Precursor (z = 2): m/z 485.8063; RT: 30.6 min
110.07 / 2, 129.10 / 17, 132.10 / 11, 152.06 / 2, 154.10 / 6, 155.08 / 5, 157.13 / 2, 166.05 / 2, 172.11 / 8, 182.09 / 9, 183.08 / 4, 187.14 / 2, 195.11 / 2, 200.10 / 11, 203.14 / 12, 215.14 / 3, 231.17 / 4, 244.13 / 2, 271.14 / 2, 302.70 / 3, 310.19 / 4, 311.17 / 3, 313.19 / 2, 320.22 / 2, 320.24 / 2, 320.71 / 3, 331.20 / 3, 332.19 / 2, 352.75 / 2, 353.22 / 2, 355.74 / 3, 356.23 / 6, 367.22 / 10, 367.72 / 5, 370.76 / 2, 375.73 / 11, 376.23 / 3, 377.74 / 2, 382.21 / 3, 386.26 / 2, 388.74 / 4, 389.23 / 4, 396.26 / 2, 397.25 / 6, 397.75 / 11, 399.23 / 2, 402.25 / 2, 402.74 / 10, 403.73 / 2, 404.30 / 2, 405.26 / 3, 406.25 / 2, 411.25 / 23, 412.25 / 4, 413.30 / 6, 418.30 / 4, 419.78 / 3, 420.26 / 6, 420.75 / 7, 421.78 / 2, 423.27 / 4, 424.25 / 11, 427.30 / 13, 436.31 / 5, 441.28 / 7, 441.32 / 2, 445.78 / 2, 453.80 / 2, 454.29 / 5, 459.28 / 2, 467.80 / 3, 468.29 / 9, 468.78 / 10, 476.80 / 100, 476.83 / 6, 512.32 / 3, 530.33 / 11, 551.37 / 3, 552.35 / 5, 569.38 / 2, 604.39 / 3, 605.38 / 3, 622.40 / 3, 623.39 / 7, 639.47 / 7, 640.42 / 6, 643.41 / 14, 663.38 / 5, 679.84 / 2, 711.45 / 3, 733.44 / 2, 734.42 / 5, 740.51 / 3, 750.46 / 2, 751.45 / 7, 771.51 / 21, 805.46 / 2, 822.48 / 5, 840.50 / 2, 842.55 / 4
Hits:
1. QAKLKAQAL - secure, 99%
Molecular formula: C43H79N13O12; Calculated mass: 969.5971 Da; Cleavages seen: 8 of 8; From protein: Major vault protein (MVP, Q14764); Location: 743-751; Species: Homo sapiens; Measured neutral mass: 969.598 Da; Order not shown by the fragments: none
Annotated peaks:
- y(1), 132.10
- a(2), 172.11
- b(2)-H2O, 182.09
- b(2)-NH3, 183.08
- b(2), 200.10
- y(2), 203.14
- int(AQA), 271.14
- b(3)-H2O, 310.19
- b(3)-NH3, 311.17
- y(3)-H2O, 313.19
- b(6)^2+, 320.71
- y(3), 331.20
- b(7)-H2O^2+, 375.73
- b(7)-NH3^2+, 376.23
- y(7)-NH3^2+, 377.74
- y(7)^2+, 386.26
- int(KAQA), 399.23
- b(8)-H2O^2+, 411.25
- b(8)^2+, 420.26
- y(8)^2+, 421.78
- b(4)-H2O, 423.27
- b(4)-NH3, 424.25
- b(4), 441.28
- int(AKLK), 441.32
- precursor-H2O^2+, 476.80
- y(5), 530.33
- b(5)-H2O, 551.37
- b(5)-NH3, 552.35
- b(5), 569.38
- b(6)-H2O, 622.40
- b(6)-NH3, 623.39
- b(6), 640.42
- y(6), 643.41
- b(7)-H2O, 750.46
- b(7)-NH3, 751.45
- y(7), 771.51
- b(8)-NH3, 822.48
- y(8), 842.55

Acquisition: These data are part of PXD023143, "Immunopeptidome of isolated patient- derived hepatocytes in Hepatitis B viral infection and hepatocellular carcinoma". Sample organism: Homo sapiens. The sample: extract: HLA-I bound peptides (immunoprecipitation). No protease digestion was performed before the peptides were measured. Instrument used: Orbitrap Fusion Lumos. Fragmentation used: HCD.